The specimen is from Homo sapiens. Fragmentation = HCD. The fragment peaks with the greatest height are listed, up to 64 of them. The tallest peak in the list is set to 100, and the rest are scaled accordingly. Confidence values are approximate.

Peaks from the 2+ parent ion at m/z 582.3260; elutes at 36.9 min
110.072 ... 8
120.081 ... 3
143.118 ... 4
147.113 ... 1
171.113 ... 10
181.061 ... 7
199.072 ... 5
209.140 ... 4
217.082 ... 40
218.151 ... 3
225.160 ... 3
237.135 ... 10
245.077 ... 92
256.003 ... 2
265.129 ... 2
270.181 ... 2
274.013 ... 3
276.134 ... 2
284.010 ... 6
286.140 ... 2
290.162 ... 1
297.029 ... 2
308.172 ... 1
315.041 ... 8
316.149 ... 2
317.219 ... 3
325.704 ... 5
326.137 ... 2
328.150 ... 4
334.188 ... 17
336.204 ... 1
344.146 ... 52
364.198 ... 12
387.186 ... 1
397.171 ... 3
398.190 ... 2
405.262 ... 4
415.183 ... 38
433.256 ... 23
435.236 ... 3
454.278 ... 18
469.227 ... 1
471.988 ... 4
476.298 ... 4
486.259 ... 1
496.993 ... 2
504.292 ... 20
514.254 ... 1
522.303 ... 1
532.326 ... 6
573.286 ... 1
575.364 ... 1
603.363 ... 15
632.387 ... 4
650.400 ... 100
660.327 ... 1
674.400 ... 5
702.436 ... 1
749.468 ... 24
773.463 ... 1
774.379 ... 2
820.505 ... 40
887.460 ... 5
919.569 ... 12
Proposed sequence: DEVAVPVHVAK [99%]
Formula: C52H86N14O16
Intensity explained: 81%
Cleavages seen: 8 of 10
Protein match: DNA-directed RNA polymerase III subunit RPC1 (POLR3A, O14802)
Position in protein: 378-388
Observed mass: 1162.637 Da
Fragment annotation:
110.072 ... 8 <imm(H)>
120.081 ... 3 <?>
143.118 ... 4 <internal-VA-CO>
147.113 ... 1 <y1>
171.113 ... 10 <internal-VA>
181.061 ... 7 <?>
199.072 ... 5 <?>
209.140 ... 4 <internal-VH-CO>
217.082 ... 40 <a2>
218.151 ... 3 <y2>
225.160 ... 3 <?>
237.135 ... 10 <internal-VH>
245.077 ... 92 <b2>
256.003 ... 2 <?>
265.129 ... 2 <?>
270.181 ... 2 <internal-VAV>
274.013 ... 3 <?>
276.134 ... 2 <?>
284.010 ... 6 <?>
286.140 ... 2 <?>
290.162 ... 1 <?>
297.029 ... 2 <?>
308.172 ... 1 <internal-HVA>
315.041 ... 8 <?>
316.149 ... 2 <a3>
317.219 ... 3 <y3>
325.704 ... 5 <y6++>
326.137 ... 2 <b3-H2O>
328.150 ... 4 <?>
334.188 ... 17 <internal-PVH>
336.204 ... 1 <internal-VHV>
344.146 ... 52 <b3>
364.198 ... 12 <?>
387.186 ... 1 <a4>
397.171 ... 3 <b4-H2O>
398.190 ... 2 <?>
405.262 ... 4 <?>
415.183 ... 38 <b4>
433.256 ... 23 <internal-VPVH>
435.236 ... 3 <?>
454.278 ... 18 <y4>
469.227 ... 1 <?>
471.988 ... 4 <?>
476.298 ... 4 <?>
486.259 ... 1 <a5>
496.993 ... 2 <?>
504.292 ... 20 <internal-PVHVA>
514.254 ... 1 <b5>
522.303 ... 1 <?>
532.326 ... 6 <?>
573.286 ... 1 <?>
575.364 ... 1 <?>
603.363 ... 15 <?>
632.387 ... 4 <?>
650.400 ... 100 <y6>
660.327 ... 1 <?>
674.400 ... 5 <?>
702.436 ... 1 <?>
749.468 ... 24 <y7>
773.463 ... 1 <?>
774.379 ... 2 <?>
820.505 ... 40 <y8>
887.460 ... 5 <?>
919.569 ... 12 <y9>